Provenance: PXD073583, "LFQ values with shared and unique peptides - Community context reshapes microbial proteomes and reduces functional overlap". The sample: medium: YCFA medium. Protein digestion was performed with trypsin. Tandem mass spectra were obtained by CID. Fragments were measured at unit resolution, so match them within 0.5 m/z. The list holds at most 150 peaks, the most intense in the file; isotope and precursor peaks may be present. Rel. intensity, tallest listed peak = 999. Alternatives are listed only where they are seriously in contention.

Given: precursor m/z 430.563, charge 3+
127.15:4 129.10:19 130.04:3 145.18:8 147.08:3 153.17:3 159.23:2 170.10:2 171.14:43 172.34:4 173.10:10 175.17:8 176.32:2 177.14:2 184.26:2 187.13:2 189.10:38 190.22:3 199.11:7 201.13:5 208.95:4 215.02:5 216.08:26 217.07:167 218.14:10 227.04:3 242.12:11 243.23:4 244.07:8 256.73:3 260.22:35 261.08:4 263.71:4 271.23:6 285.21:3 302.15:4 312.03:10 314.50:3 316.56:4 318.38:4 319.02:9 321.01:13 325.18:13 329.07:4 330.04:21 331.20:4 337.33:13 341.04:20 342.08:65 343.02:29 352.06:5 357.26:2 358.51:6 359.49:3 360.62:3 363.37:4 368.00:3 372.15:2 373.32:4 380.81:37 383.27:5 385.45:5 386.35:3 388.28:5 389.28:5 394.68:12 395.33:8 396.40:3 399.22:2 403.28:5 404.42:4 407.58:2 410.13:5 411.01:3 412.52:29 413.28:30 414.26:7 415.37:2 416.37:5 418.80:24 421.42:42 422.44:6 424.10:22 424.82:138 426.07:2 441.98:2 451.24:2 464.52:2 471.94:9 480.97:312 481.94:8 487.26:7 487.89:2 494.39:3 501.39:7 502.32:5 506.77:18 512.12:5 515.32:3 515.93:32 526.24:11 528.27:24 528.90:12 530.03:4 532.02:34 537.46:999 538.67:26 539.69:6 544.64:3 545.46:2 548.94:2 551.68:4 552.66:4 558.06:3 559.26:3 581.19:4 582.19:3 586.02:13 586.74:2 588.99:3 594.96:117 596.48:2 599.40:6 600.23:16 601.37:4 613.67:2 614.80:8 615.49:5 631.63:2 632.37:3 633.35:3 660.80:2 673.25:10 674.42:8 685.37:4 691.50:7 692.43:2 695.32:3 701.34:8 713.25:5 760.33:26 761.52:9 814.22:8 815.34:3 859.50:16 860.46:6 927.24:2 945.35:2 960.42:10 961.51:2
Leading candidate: TDITVSFHELK
Confidence: almost certain, 99%
Modified residues: none; Chemical formula: C58H92N14O19; Intensity explained: 68%; Cleavages seen: 5 of 10; Protein: Leucyl aminopeptidase (Aminopeptidase T) (SAMN02745229_00281, A0A1M5QEV9); Location: 437-447; Organism: Butyrivibrio fibrisolvens
Peak assignments:
mz,ion
260.22,y2
760.33,y6
380.81,y6 2+
480.97,y8 2+
537.46,y9 2+
594.96,y10 2+
217.07,b2
330.04,b3
515.93,b9 2+
421.42,y7-H2O 2+
528.27,y9-H2O 2+
413.28,b4-H2O
189.10,a2
424.82,precursor-H2O 3+
414.26,b4-H2O M+1
761.52,y6 M+1